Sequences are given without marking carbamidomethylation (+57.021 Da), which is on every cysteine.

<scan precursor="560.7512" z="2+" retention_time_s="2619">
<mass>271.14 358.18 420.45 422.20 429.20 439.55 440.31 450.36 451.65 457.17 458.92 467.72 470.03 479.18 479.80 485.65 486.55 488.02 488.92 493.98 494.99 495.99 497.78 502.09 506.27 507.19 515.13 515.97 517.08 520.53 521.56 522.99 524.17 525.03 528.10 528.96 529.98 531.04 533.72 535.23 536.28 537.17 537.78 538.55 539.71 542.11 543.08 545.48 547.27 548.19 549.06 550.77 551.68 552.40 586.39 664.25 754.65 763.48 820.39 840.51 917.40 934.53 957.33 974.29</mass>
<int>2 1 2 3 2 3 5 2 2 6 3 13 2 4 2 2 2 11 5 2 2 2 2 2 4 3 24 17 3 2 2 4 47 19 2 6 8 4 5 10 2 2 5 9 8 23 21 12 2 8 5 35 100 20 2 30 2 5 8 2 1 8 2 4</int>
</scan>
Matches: {"GENGVEDCLK": "near certain"}
Modified residues: only the fixed ones | Molecular formula: C44H73N13O19S | Intensity explained: 34% | Backbone bonds with an ion: 6 of 9 | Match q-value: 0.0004 | Protein match: Isoleucine--tRNA ligase, cytoplasmic (ILS1, P09436) | Protein positions: 744-753 | Observed mass: 1119.488 Da
Peak labels:
457.17,b5
467.72,y8++
535.23,y4
536.28,y4 13C
551.68,p-H2O++
664.25,y5
763.48,y6
820.39,y7
934.53,y8
957.33,b9-NH3
974.29,b9

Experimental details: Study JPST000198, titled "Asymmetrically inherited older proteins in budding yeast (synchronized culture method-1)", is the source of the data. The sample material stems from Saccharomyces cerevisiae. Recorded for this sample: material: daughter cells; treatment: alpha-factor synchronization; time: one cell cycle after G1 release; fraction: fraction 2. Protein cleavage by trypsin. Which instrument? LTQ Orbitrap. Fragment m/z values are accurate only to about 0.5.